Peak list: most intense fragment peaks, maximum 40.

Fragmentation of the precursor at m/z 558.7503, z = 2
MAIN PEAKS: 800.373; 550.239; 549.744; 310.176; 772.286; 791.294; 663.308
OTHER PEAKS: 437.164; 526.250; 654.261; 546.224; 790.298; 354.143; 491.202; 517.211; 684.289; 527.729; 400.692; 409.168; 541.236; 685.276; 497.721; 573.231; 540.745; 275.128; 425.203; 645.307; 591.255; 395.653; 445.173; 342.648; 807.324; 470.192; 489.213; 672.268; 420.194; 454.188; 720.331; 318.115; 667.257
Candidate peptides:
1. [Carbamidomethyl]-QMHHTDYK (prob. 0.45)
2. QM[Carbamidomethyl]HHTDYK (prob. 0.25)
Annotation (best match): 310.18 is y2 | 425.20 is y3 | 526.25 is y4 | 663.31 is y5 | 800.37 is y6 | 400.69 is y6^2 | 454.19 is b3 | 591.26 is b4 | 807.32 is b6 | 645.31 is y5-H2O | 437.16 is b3-NH3 | 573.23 is b4-H2O | 790.30 is b6-NH3 | 395.65 is b6-NH3^2 | 549.74 is parent-H2O^2 | 550.24 is parent-NH3^2 | 275.13 is internal HH | 354.14 is internal HTD | 491.20 is internal HHTD

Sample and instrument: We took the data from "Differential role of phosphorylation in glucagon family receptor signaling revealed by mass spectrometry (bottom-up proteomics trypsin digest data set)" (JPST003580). The sample was obtained from Homo sapiens. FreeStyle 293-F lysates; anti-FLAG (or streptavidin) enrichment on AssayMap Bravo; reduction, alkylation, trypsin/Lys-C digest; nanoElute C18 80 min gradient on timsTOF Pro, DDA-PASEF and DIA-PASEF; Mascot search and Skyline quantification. The sample: strain: FreeStyle 293-F; material: cells; treatment: vehicle (DMSO); time: 10 min. Proteins were cut into peptides with trypsin.